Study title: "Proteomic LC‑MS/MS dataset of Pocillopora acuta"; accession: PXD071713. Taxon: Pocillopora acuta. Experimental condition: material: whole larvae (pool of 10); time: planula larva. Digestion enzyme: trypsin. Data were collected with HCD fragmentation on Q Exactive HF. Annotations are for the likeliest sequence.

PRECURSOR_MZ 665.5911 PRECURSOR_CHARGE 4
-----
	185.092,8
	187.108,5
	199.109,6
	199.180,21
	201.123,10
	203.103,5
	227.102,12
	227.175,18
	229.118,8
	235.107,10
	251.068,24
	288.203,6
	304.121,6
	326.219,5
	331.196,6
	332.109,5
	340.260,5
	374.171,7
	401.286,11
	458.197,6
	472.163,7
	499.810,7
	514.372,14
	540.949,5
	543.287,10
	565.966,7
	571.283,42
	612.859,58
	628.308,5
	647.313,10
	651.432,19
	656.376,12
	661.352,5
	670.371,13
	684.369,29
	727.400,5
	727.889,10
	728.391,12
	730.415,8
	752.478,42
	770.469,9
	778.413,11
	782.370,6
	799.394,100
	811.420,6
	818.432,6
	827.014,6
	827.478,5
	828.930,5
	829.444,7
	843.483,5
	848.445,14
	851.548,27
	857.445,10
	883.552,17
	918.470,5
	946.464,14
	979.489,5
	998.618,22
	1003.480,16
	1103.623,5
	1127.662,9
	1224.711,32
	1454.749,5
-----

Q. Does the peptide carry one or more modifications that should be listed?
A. No, nothing to report.

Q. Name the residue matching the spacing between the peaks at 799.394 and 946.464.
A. The observed gap, 147.070, agrees with the residue mass of phenylalanine (F), 147.068.

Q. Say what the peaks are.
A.
b7 799.394
y10++ 612.859
y6 752.478
b5 571.283
y10 1224.711
b6 684.369
y7 851.548
y8 998.618
LL-CO internal 199.180
y5 651.432
LL internal 227.175
b9 1003.480
y4 514.372
b8 946.464
y15-H2O++ 848.445
y11++ 670.371
PE internal 227.102
y12++ M+1 728.391
a6 656.376
y13++ 778.413
y3 401.286
y15++ 857.445
a5 543.287
y12++ 727.889
VT internal 201.123
y9 1127.662
LD internal 229.118
TT-H2O internal 185.092
y8++ 499.810
PEF internal 374.171
y2 288.203
b4 458.197
PE-CO internal 199.109
b7-NH3 782.370
TDD internal 332.109
y12 1454.749
y14++ 828.930
a8 918.470
y17-H2O++ 979.489
LLL internal 340.260
y5++ 326.219
TT internal 203.103

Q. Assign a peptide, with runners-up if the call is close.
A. DREGLLDFGTTDDPEFVTHLLLR, secure, 99%

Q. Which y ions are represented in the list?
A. y2, y3, y4, y5, y6, y7, y8, y9, y10, y11, y12, y13, y14 and y15.